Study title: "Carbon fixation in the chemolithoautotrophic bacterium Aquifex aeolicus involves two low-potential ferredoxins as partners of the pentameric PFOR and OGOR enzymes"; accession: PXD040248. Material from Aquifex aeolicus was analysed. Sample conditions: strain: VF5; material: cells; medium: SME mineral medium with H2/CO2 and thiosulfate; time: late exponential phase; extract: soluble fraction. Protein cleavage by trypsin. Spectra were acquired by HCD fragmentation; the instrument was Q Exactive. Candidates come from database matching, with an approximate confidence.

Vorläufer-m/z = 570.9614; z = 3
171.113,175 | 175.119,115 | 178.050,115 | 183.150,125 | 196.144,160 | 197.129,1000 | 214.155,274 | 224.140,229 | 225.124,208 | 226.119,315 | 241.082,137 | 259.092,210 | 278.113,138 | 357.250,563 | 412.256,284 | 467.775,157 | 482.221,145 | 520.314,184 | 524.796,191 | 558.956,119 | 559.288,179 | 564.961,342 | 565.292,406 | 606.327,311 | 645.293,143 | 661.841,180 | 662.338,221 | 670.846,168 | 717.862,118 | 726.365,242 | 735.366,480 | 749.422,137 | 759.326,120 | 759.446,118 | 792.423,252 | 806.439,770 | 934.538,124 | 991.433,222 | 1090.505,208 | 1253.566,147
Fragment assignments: y3 +PIK = 357.250, y4 +Y = 520.314, y6 +TQ = 749.422, y7 +G = 806.439, y8 +K = 934.538, y8++ = 467.775, y9++ +N = 524.796, y10++ +Y = 606.327, y11++ +E = 670.846, y12++ +E = 735.366, y11-H2O++ = 661.841, y11-NH3++ = 662.338, y12-H2O++ = 726.365, b2-H2O = 224.140, b2-NH3 = 225.124, b4-H2O = 482.221, b5-H2O = 645.293, b6-H2O = 759.326, a2 = 214.155, precursor-H2O+++ = 564.961, precursor-NH3+++ = 565.292, int EE-H2O = 241.082, int EE = 259.092, int YN = 278.113
Best candidate: QLEEYNKGTQYPIK, probability 99%
Mods: none | Formula: C77H119N19O25 | Theoretical neutral mass: 1709.8625 Da | Share of listed intensity explained: 62% | Backbone bonds with an ion: 9 of 13 | Order not fixed by the main ion series: Q1-L2, T9-Q10, P12-K14